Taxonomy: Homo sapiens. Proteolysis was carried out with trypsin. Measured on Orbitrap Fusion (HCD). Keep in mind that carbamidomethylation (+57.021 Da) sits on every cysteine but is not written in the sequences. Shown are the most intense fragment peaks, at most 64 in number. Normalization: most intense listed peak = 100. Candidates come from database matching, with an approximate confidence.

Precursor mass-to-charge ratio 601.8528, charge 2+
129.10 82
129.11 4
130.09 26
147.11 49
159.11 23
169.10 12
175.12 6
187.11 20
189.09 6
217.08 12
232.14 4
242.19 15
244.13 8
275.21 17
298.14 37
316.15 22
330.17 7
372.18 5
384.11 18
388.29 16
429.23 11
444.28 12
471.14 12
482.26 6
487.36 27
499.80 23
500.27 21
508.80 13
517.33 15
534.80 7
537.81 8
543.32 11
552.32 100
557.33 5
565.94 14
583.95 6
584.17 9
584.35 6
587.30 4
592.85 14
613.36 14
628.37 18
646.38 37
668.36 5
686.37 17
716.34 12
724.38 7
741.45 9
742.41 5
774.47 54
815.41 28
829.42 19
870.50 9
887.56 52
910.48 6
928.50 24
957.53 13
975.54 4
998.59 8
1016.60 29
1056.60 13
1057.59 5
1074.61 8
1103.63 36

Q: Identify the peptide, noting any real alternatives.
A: VSELKEELKK, 0.99

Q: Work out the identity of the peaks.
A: [(147.11, "y1"), (275.21, "y2"), (388.29, "y3"), (517.33, "y4"), (646.38, "y5"), (774.47, "y6"), (887.56, "y7"), (444.28, "y7^2+"), (1016.60, "y8"), (508.80, "y8^2+"), (1103.63, "y9"), (552.32, "y9^2+"), (187.11, "b2"), (316.15, "b3"), (429.23, "b4"), (557.33, "b5"), (686.37, "b6"), (815.41, "b7"), (928.50, "b8"), (129.10, "y1-H2O"), (130.09, "y1-NH3"), (628.37, "y5-H2O"), (998.59, "y8-H2O"), (499.80, "y8-H2O^2+"), (543.32, "y9-H2O^2+"), (169.10, "b2-H2O"), (298.14, "b3-H2O"), (668.36, "b6-H2O"), (910.48, "b8-H2O"), (159.11, "a2"), (592.85, "parent-H2O^2+"), (189.09, "internal SE-CO"), (217.08, "internal SE"), (242.19, "internal LK"), (330.17, "internal SEL"), (372.18, "internal EEL"), (500.27, "internal ELKE")]

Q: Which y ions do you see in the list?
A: y1, y2, y3, y4, y5, y6, y7, y8 and y9.

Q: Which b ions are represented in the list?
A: b2, b3, b4, b5, b6, b7 and b8.